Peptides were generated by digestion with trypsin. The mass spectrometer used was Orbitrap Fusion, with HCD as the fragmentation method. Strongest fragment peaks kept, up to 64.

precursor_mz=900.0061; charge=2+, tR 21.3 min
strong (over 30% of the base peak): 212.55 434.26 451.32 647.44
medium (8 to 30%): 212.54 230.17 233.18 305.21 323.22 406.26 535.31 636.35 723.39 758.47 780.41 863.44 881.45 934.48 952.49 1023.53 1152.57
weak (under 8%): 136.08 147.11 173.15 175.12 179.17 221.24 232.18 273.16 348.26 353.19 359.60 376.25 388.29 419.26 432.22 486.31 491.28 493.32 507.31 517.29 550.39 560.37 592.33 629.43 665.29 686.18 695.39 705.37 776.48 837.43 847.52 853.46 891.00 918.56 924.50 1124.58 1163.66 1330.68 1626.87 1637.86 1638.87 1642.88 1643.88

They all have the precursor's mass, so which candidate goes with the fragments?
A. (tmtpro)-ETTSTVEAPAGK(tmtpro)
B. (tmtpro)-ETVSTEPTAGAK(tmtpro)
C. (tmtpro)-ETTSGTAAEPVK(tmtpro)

C ((tmtpro)-ETTSGTAAEPVK(tmtpro)). Matched b and y ions: 6 for A, 3 for B and 16 for C.

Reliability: very strong
Matched peaks: 305.21 = intact tag; 406.26 = a1; 434.26 = b1; 451.32 = y1; 507.31 = a2; 517.29 = b2-H2O; 535.31 = b2; 550.39 = y2; 629.43 = y3-H2O; 636.35 = b3; 647.44 = y3; 695.39 = a4; 705.37 = b4-H2O; 723.39 = b4; 758.47 = y4-H2O; 776.48 = y4; 780.41 = b5; 847.52 = y5; 853.46 = a6; 863.44 = b6-H2O; 881.45 = b6; 891.00 = parent-H2O++; 918.56 = y6; 924.50 = a7; 934.48 = b7-H2O; 952.49 = b7; 1023.53 = b8; 1124.58 = a9; 1152.57 = b9; 1163.66 = y9; 1330.68 = b11-H2O